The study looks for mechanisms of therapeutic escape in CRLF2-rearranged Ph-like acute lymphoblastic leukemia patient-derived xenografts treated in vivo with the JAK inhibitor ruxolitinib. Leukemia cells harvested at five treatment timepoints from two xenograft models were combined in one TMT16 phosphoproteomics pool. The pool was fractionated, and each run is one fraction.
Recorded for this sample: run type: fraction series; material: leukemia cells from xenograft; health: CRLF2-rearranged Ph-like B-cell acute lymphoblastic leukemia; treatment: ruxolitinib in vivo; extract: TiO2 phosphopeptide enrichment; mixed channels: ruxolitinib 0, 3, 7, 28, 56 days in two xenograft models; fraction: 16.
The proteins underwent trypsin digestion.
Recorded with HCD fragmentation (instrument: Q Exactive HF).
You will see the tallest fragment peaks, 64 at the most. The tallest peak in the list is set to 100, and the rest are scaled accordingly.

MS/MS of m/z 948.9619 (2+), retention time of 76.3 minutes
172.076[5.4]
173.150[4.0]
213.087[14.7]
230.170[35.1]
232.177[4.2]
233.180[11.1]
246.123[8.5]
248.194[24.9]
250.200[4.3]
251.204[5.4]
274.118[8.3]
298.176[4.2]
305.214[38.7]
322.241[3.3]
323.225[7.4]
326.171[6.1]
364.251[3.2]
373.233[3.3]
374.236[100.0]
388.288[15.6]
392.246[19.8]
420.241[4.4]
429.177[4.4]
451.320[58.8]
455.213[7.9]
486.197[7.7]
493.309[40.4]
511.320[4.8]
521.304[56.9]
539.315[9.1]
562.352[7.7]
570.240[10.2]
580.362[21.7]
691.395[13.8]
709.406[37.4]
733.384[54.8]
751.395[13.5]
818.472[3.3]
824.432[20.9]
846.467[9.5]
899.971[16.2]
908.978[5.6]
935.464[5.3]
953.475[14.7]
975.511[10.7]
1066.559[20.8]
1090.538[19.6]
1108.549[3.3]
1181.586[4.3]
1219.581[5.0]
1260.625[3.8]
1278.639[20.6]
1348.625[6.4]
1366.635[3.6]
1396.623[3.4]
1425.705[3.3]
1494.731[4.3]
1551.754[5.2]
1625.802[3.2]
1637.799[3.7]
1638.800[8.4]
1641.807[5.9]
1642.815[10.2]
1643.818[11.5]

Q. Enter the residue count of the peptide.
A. Number of residues: 10.

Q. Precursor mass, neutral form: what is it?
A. Multiplying (m/z − 1.00728) by 2 gives a neutral mass of 1895.909 Da.

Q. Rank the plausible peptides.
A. (tmtpro)-S(ph)FPDIEDEEK(tmtpro) (high, 99%)

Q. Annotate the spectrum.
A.
y1	451.320
y2	580.362
y3	709.406
y4	824.432
y5	953.475
y6	1066.559
y7	1181.586
y8	1278.639
y9	1425.705
y2-H2O	562.352
y3-H2O	691.395
y5-H2O	935.464
y8-H2O	1260.625
b2-H3PO4	521.304
b4-H3PO4	733.384
b5-H3PO4	846.467
b6-H3PO4	975.511
b7-H3PO4	1090.538
b8-H3PO4	1219.581
b9-H3PO4	1348.625
precursor-H3PO4^2+	899.971
internal PD	213.087
internal PDI	326.171
internal PDIE	455.213
internal PDIED	570.240
cleaved tag	305.214

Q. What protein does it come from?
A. Zinc finger protein 318 (Znf318, Q99PP2), residues 557 to 566.

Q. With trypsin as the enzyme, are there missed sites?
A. None.

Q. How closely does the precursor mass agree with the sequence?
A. From the calculated m/z, 948.9598, an error of +2.2 ppm follows.